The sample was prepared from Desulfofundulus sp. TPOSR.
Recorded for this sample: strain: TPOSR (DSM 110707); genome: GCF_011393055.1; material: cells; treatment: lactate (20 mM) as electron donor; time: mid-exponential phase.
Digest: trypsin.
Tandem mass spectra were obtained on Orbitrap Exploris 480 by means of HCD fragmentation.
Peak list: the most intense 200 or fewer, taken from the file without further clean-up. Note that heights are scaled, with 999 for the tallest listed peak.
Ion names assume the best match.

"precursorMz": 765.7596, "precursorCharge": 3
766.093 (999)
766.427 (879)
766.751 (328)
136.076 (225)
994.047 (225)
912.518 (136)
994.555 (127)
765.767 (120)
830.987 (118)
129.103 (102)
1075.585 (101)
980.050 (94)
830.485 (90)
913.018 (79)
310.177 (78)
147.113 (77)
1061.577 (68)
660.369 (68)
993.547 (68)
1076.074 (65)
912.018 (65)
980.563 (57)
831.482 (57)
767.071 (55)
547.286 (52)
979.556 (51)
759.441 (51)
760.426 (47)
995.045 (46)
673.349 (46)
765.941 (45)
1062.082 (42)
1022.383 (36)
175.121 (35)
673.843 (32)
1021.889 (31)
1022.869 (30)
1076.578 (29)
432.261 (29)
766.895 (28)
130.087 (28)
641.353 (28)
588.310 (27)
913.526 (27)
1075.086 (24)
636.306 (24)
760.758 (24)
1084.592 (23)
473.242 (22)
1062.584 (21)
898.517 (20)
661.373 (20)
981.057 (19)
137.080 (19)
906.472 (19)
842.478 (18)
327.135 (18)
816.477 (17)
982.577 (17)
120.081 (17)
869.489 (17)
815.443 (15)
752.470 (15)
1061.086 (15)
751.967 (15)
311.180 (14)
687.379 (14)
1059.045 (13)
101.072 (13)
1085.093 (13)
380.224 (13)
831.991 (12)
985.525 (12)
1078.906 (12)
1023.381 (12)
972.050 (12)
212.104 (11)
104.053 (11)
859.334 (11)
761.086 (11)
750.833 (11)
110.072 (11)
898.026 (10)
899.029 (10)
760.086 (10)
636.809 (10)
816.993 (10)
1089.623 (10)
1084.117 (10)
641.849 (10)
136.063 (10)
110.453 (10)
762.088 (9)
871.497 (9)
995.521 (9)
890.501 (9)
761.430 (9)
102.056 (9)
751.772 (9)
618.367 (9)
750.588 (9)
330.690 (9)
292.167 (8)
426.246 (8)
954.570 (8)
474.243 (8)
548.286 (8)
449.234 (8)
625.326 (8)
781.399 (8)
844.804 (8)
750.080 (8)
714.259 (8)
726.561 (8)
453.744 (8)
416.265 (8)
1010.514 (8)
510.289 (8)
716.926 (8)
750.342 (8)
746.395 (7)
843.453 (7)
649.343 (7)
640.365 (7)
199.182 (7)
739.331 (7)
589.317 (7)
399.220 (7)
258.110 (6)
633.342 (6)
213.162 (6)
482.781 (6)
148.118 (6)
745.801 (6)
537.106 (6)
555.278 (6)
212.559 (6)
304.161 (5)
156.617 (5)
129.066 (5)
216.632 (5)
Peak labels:
y1: 147.113
y2: 310.177
y3: 473.242
y4: 636.306
b9: 869.489
b10: 982.577
b12++: 618.367
b16++: 830.485
b17++: 912.018
b18++: 993.547
b19++: 1075.086
y1-H2O: 129.103
y1-NH3: 130.087
y2-H2O: 292.167
y19-H2O++: 1061.086
y19-NH3++: 1061.577
b9-H2O++: 426.246
b10-H2O++: 482.781
p-NH3+++: 760.086
internal AEG: 258.110
internal PVVEY: 588.310
imm. E: 102.056
imm. Y: 136.076
imm. Y isotope: 137.080
y1 isotope: 148.118
y2 isotope: 311.180
y3 isotope: 474.243
internal PVVEY isotope: 589.317
b16++ isotope: 830.987
b16++ 2nd isotope: 831.482
b16++ 3rd isotope: 831.991
b17++ isotope: 912.518
b17++ 2nd isotope: 913.018
b17++ 3rd isotope: 913.526
y19-NH3++ isotope: 1062.082
y19-NH3++ 2nd isotope: 1062.584
Likeliest peptide: RLGLAEGTALPRPVVEYYYK
Confidence: fairly high, 90%
Modifications: none; Chemical formula: C107H167N27O29; Precursor error: +6.4 ppm; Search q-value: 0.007; From protein: Phosphoribosylaminoimidazole-succinocarboxamide synthase (purC, A0A1M6IVI9); Location: 104-123; Observed mass: 2294.257 Da; Residues whose order the peaks leave open: R1-A9, P11-R12, P13-E16